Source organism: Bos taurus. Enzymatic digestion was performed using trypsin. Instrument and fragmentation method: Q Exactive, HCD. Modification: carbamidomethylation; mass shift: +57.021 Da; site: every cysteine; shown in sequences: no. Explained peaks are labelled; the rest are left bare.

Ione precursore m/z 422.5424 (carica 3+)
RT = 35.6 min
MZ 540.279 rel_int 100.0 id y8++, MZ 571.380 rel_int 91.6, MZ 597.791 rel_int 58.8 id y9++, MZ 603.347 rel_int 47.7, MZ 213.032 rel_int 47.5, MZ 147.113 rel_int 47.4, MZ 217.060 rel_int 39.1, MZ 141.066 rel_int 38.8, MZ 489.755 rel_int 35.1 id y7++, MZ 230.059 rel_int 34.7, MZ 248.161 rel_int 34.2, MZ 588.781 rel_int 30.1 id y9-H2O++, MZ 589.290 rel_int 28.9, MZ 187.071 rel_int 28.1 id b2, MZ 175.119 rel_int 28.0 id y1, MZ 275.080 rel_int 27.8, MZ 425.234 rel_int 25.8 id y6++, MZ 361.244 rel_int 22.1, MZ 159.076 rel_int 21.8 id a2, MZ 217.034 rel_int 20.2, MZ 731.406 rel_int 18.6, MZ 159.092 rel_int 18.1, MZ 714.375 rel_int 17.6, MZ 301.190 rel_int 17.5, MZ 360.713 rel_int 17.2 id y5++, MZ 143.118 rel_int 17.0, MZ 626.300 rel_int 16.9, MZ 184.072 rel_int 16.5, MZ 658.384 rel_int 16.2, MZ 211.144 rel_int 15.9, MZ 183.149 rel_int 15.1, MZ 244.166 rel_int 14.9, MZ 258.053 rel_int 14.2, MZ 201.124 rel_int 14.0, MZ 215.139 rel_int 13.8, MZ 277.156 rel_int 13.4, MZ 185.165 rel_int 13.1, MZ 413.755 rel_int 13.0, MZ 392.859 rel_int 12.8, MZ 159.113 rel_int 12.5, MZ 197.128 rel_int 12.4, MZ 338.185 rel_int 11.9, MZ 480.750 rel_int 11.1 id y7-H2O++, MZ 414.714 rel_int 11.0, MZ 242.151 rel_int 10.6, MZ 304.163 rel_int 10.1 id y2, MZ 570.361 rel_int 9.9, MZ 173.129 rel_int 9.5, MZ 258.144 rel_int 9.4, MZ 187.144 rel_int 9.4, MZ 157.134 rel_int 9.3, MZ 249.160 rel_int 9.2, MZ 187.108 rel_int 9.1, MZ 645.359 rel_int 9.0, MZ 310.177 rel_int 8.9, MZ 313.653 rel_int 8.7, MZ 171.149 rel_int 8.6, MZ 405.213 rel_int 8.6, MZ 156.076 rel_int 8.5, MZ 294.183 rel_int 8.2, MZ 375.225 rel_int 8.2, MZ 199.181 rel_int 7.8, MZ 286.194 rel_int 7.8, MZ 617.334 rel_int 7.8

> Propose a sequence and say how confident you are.
ADTEEFIRER 0.99

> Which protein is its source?
Protein PML (PML, A0A3Q1M8R6), residues 273 to 282 (other genes whose proteins hold it: 1).

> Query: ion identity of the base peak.
m/z 540.279 is labelled y8++, which refers to the last 8 residues (TEEFIRER), charge 2+.

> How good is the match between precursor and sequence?
The calculated m/z is 422.5422, so the error is +0.5 ppm.

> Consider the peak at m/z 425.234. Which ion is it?
m/z 425.234 is labelled y6++, which refers to the last 6 residues (EFIRER), charge 2+.